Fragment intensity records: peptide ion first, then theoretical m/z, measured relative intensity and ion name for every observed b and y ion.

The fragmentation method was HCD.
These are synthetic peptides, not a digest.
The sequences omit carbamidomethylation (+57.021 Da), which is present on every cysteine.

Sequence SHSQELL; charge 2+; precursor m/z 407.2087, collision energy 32
132.102 = 62 = y1
225.098 = 68 = b2
245.186 = 8 = y2
285.119 = 4 = b5^2
312.130 = 18 = b3
440.189 = 40 = b4
569.231 = 100 = b5
682.315 = 13 = b6

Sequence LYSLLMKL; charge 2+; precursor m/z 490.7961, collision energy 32
132.102 = 10 = y1
260.197 = 77 = y2
277.155 = 34 = b2
364.187 = 23 = b3
391.237 = 38 = y3
477.271 = 14 = b4
504.321 = 28 = y4
617.405 = 14 = y5
704.438 = 100 = y6
849.490 = 10 = b7
867.501 = 36 = y7

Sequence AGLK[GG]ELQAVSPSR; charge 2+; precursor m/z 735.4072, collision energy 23
175.119 = 8 = y1
359.204 = 48 = y3
446.236 = 100 = y4
484.288 = 22 = b4
545.304 = 16 = y5
613.330 = 20 = b5
614.836 = 40 = y10^2
616.341 = 40 = y6
671.378 = 20 = y11^2
726.414 = 50 = b6
744.400 = 37 = y7
854.473 = 27 = b7
857.484 = 30 = y8
925.510 = 15 = b8
986.527 = 44 = y9
1024.579 = 89 = b9
1111.611 = 39 = b10

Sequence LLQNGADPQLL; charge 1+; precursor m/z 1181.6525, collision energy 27
227.175 = 3 = b2
355.234 = 16 = b3
373.245 = 3 = y3
469.277 = 9 = b4
470.297 = 100 = y4
526.298 = 5 = b5
585.324 = 20 = y5
597.336 = 13 = b6
712.362 = 99 = b7
713.383 = 8 = y7
809.415 = 5 = b8
827.426 = 13 = y8
937.474 = 29 = b9
955.484 = 13 = y9
1050.558 = 42 = b10

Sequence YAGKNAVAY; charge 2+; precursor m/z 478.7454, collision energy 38
182.081 = 100 = y1
235.108 = 13 = b2
253.118 = 26 = y2
292.129 = 2 = b3
303.156 = 2 = b6^2
397.214 = 2 = y8^2
420.224 = 2 = b4
534.267 = 3 = b5
605.304 = 10 = b6
704.373 = 3 = b7
722.383 = 2 = y7